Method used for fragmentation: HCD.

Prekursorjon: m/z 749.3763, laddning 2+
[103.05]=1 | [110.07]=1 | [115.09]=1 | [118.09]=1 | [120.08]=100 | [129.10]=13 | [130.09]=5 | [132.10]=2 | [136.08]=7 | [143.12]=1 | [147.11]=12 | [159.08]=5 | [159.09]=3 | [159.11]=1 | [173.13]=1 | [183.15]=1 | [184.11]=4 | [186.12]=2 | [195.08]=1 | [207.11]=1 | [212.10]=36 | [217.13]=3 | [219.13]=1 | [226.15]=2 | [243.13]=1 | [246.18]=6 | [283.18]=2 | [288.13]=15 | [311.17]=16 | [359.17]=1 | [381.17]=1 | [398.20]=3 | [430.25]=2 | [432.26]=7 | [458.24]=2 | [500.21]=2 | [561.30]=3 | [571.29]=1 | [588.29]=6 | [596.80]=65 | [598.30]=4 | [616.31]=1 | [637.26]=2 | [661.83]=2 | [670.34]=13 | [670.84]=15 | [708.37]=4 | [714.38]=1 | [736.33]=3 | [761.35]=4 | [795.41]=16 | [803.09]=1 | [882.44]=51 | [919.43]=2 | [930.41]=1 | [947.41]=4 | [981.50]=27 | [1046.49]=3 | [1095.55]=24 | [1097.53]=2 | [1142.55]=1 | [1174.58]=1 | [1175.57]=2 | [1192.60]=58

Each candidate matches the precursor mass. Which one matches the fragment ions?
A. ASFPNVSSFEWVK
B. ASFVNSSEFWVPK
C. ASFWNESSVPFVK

Option A. b and y ions matched in the spectrum: 15 for A, 5 for B and 6 for C.

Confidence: almost certain
Assignments:
120.08 → imm F
129.10 → y1-H2O
130.09 → y1-NH3
147.11 → y1
159.08 → b2
159.09 → imm W
184.11 → internal PN-CO
212.10 → internal PN
246.18 → y2
288.13 → b3-H2O
311.17 → internal PNV
359.17 → internal FPN
398.20 → y6(2+)
432.26 → y3
458.24 → internal FPNV
500.21 → b5-NH3
561.30 → y4
588.29 → y10-NH3(2+)
596.80 → y10(2+)
598.30 → b6-H2O
616.31 → b6
661.83 → y11-NH3(2+)
670.34 → y11(2+)
670.84 → y11(2+) 13C
708.37 → y5
795.41 → y6
882.44 → y7
919.43 → b9-H2O
981.50 → y8
1095.55 → y9
1174.58 → y10-H2O
1175.57 → y10-NH3
1192.60 → y10